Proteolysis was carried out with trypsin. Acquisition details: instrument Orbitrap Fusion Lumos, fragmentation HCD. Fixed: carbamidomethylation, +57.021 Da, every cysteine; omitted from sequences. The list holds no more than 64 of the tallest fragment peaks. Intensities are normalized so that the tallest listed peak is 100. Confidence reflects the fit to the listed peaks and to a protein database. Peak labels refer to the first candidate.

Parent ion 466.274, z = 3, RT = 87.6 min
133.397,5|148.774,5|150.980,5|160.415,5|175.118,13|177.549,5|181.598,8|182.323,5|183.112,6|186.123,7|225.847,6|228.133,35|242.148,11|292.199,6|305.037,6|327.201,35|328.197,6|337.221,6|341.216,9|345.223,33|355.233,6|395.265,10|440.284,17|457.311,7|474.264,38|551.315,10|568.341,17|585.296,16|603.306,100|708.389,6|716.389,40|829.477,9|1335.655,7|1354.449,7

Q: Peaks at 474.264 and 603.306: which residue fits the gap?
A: Taking the difference yields 129.042, in agreement with glutamate (E), residue mass 129.043.

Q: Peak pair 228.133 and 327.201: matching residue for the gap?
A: Peak-to-peak difference 99.068; matches valine (V), residue mass 99.068.

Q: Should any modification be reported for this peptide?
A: The answer is no.

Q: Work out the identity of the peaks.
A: [(175.118, "y1+ +R"), (345.223, "y3+ +GL"), (474.264, "y4+ +E"), (603.306, "y5+ +E"), (716.389, "y6+ +I"), (829.477, "y7+ +I"), (228.133, "b2+ +LN"), (327.201, "b3+ +V"), (440.284, "b4+ +L"), (568.341, "b5+ +Q"), (328.197, "y3-NH3+"), (585.296, "y5-H2O+"), (551.315, "b5-NH3+"), (242.148, "LQ internal"), (341.216, "VLQ internal"), (355.233, "LQI internal")]

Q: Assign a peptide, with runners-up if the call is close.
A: LNVLQIIEEGLR
Match probability: 0.99

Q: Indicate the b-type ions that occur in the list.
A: b2, b3, b4 and b5.

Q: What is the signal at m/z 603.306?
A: m/z 603.306 = y5+; the last 5 residues (EEGLR), charge 1+.

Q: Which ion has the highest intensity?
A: The peak at m/z 603.306 is assigned to y5+, which represents the last 5 residues (EEGLR), charge 1+.

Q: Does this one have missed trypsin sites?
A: It has none.